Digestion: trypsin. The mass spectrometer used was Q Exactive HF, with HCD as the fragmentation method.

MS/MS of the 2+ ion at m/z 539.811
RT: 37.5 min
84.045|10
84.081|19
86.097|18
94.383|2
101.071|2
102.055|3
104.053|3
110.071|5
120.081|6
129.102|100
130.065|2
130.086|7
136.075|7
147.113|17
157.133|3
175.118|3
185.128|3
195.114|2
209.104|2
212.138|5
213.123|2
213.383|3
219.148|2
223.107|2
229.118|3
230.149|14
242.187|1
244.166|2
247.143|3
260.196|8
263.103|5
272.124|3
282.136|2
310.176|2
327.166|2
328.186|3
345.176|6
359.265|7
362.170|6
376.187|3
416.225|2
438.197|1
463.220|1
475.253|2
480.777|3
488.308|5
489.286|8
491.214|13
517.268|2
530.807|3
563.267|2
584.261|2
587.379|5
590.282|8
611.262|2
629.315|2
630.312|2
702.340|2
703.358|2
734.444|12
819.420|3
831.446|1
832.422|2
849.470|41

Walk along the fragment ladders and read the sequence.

For the precursor at m/z 539.811 in charge state 2+, the neutral mass is 1077.607 Da.

We read the y series from the C-terminus, starting from water plus a proton (19.018):
y1 147.113: +128.095 = K
y2 260.196: +113.083 = L/I
y3 359.265: +99.069 = V
y4 488.308: +129.043 = E
y5 587.379: +99.071 = V
y6 734.444: +147.065 = F
y7 849.470: +115.026 = D
The whole peptide (MH+) lies 229.14 above the last y ion, matching a gap that may be K + T (this step gives no order)

The b series goes from the N-terminus, and its starting value is a proton (1.007):
b2 230.149: +229.142 = a gap that may be K + T (this step gives no order)
b3 345.176: +115.027 = D
b? 819.420: +474.244 = an open gap
Between the last b ion and the whole peptide (MH+ - H2O): 241.18 = a gap that may be K + L/I (this step gives no order)

Sequence with mass gaps: [229.142]DFVEVLK. Mass does not tell L from I, so L stands for either.

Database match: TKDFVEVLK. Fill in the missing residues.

229.142 = TK (calculated 229.143)
Whole peptide: calculated 1077.607 Da, measured 1077.607.

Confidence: 99%
Peak labels: 147.113 (y(1) +K), 260.196 (y(2) +L), 359.265 (y(3) +V), 488.308 (y(4) +E), 587.379 (y(5) +V), 734.444 (y(6) +F), 849.470 (y(7) +D), 489.286 (y(8) 2+ +K), 230.149 (b(2) +TK), 345.176 (b(3) +D), 819.420 (b(7)), 129.102 (y(1)-H2O), 130.086 (y(1)-NH3), 242.187 (y(2)-H2O), 480.777 (y(8)-NH3 2+), 212.138 (b(2)-H2O), 213.123 (b(2)-NH3), 327.166 (b(3)-H2O), 702.340 (b(6)-H2O), 530.807 (precursor-H2O 2+), 219.148 (int(FV-CO)), 229.118 (int(VE)), 247.143 (int(FV)), 263.103 (int(DF)), 310.176 (int(VEV-H2O)), 328.186 (int(VEV)), 362.170 (int(DFV)), 376.187 (int(FVE)), 475.253 (int(FVEV)), 491.214 (int(DFVE)), 84.045 (imm(E-H2O)), 84.081 (imm(K-NH3)), 86.097 (imm(L/I)), 102.055 (imm(E)), 120.081 (imm(F))